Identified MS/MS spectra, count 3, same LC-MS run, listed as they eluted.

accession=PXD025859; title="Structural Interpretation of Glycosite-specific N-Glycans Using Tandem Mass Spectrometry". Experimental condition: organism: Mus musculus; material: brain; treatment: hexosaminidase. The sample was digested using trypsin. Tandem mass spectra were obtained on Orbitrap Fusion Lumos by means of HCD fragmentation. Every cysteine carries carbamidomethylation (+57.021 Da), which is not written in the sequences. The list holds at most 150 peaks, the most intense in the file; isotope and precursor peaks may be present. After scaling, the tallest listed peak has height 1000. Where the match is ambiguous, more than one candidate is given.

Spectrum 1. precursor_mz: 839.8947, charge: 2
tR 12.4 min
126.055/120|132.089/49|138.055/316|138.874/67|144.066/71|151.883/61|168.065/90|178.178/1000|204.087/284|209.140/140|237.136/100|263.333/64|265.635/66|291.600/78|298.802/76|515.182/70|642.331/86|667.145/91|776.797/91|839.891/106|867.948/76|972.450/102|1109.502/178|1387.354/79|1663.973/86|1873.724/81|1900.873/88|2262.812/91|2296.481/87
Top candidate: HVM[Oxidation]SVHASGDASHTAR (prob. 90%)
PTMs: oxidation on M3 | Theoretical neutral mass: 1677.7642 Da | Share of listed intensity explained: 18%
Ions assigned: 209.140 -> a2 | 237.136 -> b2 | 642.331 -> y6 | 839.891 -> precursor 2+ | 972.450 -> y10 | 1109.502 -> y11

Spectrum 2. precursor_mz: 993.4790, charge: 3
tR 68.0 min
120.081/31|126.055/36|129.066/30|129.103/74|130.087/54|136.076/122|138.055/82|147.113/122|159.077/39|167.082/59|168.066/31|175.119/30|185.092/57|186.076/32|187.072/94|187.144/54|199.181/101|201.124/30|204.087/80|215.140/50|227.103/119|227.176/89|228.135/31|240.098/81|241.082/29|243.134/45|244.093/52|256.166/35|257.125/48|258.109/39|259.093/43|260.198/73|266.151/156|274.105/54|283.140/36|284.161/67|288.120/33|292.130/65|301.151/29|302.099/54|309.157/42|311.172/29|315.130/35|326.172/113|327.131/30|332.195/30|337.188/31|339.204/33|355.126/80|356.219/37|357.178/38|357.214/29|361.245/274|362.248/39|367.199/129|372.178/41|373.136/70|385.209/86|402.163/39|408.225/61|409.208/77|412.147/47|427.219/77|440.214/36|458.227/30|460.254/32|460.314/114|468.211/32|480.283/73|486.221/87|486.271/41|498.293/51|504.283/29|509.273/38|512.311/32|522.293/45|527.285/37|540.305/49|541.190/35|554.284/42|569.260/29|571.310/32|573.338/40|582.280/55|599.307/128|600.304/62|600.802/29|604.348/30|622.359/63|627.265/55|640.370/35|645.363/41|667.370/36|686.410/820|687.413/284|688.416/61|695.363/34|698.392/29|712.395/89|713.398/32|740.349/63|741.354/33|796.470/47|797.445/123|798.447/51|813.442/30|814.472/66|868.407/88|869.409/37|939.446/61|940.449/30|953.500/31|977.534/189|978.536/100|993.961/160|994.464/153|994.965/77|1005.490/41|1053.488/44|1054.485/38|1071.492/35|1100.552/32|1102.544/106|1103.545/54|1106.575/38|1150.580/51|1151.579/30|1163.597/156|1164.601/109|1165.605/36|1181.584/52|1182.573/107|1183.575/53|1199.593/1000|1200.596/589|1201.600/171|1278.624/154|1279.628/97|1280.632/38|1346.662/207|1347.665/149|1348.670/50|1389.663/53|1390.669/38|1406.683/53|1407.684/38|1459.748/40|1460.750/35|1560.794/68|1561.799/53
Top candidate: ILEENITSAEASGEQQDGEYQPEVTLK (prob. 99%)
PTMs: none | Theoretical neutral mass: 2977.4040 Da | Share of listed intensity explained: 42%
Ions assigned: 129.103 -> y1-H2O | 130.087 -> y1-NH3 | 136.076 -> immonium Y | 147.113 -> y1 | 199.181 -> a2 | 227.176 -> b2 | 260.198 -> y2 | 274.105 -> int(SGE) | 288.120 -> int(SAE) | 302.099 -> int(DGE) | 315.130 -> int(GEQ) | 326.172 -> int(PEV) | 355.126 -> int(EEN-H2O) | 356.219 -> b3 | 357.178 -> int(ENI) | 361.245 -> y3 | 362.248 -> y3 M+1 | 372.178 -> int(LEE) | 373.136 -> int(EEN) | 402.163 -> int(SGEQ) | 427.219 -> int(PEVT) | 458.227 -> int(ENIT) | 460.314 -> y4 | 486.221 -> int(LEEN) | 540.305 -> int(PEVTL) | 571.310 -> a5 | 582.280 -> b5-NH3 | 599.307 -> b5 | 600.304 -> b5 M+1 | 686.410 -> y6 | 687.413 -> y6 M+1 | 688.416 -> y6 M+2 | 695.363 -> b6-NH3 | 712.395 -> b6 | 713.398 -> b6 M+1 | 797.445 -> y7-NH3 | 798.447 -> y7-NH3 M+1 | 813.442 -> b7 | 814.472 -> y7 | 953.500 -> b9-H2O | 977.534 -> y8 | 978.536 -> y8 M+1 | 1100.552 -> b10 | 1106.575 -> y9 | 1163.597 -> y10 | 1164.601 -> y10 M+1 | 1165.605 -> y10 M+2 | 1278.624 -> y11 | 1279.628 -> y11 M+1 | 1280.632 -> y11 M+2 | 1389.663 -> y12-NH3 | 1390.669 -> y12-NH3 M+1 | 1406.683 -> y12 | 1407.684 -> y12 M+1
Likely also present: AAPSVTLFPPSSEELQANK (2+), giving 332.195 -> y3 | 460.254 -> y4 | 527.285 -> b6 | 573.338 -> y5 | 640.370 -> b7 | 1005.490 -> y9 | 1102.544 -> y10 | 1199.593 -> y11 | 1346.662 -> y12 | 1459.748 -> y13 | 1560.794 -> y14

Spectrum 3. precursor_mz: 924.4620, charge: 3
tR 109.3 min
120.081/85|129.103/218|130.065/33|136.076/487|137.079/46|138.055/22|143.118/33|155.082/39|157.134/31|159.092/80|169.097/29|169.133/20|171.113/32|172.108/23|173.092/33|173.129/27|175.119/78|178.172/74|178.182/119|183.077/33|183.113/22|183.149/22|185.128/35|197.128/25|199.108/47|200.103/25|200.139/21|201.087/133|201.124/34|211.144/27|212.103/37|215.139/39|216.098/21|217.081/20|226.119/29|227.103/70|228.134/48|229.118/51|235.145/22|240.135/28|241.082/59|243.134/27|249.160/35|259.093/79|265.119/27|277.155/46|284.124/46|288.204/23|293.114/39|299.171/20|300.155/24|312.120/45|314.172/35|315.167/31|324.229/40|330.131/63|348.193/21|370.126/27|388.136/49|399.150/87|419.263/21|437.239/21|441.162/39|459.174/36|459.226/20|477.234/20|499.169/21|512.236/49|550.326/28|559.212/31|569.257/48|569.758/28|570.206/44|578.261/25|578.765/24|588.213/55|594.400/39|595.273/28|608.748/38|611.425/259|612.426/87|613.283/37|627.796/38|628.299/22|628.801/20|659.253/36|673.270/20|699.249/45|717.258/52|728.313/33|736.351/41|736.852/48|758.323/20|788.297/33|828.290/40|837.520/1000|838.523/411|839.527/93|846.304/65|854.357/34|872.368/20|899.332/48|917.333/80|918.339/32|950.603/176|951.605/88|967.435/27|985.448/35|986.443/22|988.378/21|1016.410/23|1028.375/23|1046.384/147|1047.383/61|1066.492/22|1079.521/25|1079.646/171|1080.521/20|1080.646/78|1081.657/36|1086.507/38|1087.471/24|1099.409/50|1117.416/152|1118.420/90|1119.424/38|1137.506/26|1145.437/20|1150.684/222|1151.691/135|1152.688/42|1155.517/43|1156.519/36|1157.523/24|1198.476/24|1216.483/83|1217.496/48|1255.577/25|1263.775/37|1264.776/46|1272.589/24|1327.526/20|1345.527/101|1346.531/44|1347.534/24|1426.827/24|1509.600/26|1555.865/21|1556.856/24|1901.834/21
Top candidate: EAEEEEEAEAVEYLAELPEPLLLR (prob. 99%)
PTMs: none | Theoretical neutral mass: 2770.3437 Da | Share of listed intensity explained: 72%
Ions assigned: 136.076 -> immonium Y | 137.079 -> immonium Y M+1 | 143.118 -> int(AV-CO) | 157.134 -> int(LA-CO) | 171.113 -> int(AV) | 173.092 -> a2 | 175.119 -> y1 | 183.077 -> b2-H2O | 183.149 -> int(LP-CO) | 185.128 -> int(LA) | 199.108 -> int(PE-CO) | 201.087 -> b2 | 201.124 -> int(VE-CO) | 211.144 -> int(LP) | 215.139 -> int(EL-CO) | 227.103 -> int(PE) | 229.118 -> int(VE) | 241.082 -> int(EE-H2O) | 243.134 -> int(EL) | 249.160 -> int(YL-CO) | 259.093 -> int(EE) | 265.119 -> int(EY-CO) | 277.155 -> int(YL) | 288.204 -> y2 | 293.114 -> int(EY) | 300.155 -> int(EAV) | 312.120 -> b3-H2O | 314.172 -> int(LAE) | 324.229 -> int(PLL) | 330.131 -> b3 | 348.193 -> int(YLA) | 370.126 -> int(EEE-H2O) | 388.136 -> int(EEE) | 419.263 -> y7 2+ | 437.239 -> int(LPEP) | 441.162 -> b4-H2O | 459.174 -> b4 | 477.234 -> int(EYLA) | 550.326 -> int(PEPLL) | 570.206 -> b5-H2O | 588.213 -> b5 | 594.400 -> y5-NH3 | 611.425 -> y5 | 612.426 -> y5 M+1 | 699.249 -> b6-H2O | 717.258 -> b6 | 828.290 -> b7-H2O | 837.520 -> y7 | 838.523 -> y7 M+1 | 839.527 -> y7 M+2 | 846.304 -> b7 | 899.332 -> b8-H2O | 917.333 -> b8 | 918.339 -> b8 M+1 | 950.603 -> y8 | 951.605 -> y8 M+1 | 1028.375 -> b9-H2O | 1046.384 -> b9 | 1047.383 -> b9 M+1 | 1079.646 -> y9 | 1080.646 -> y9 M+1 | 1081.657 -> y9 M+2 | 1099.409 -> b10-H2O | 1117.416 -> b10 | 1118.420 -> b10 M+1 | 1119.424 -> b10 M+2 | 1150.684 -> y10 | 1151.691 -> y10 M+1 | 1152.688 -> y10 M+2 | 1198.476 -> b11-H2O | 1216.483 -> b11 | 1217.496 -> b11 M+1 | 1263.775 -> y11 | 1264.776 -> y11 M+1 | 1327.526 -> b12-H2O | 1345.527 -> b12 | 1346.531 -> b12 M+1 | 1347.534 -> b12 M+2 | 1426.827 -> y12 | 1555.865 -> y13 | 1556.856 -> y13 M+1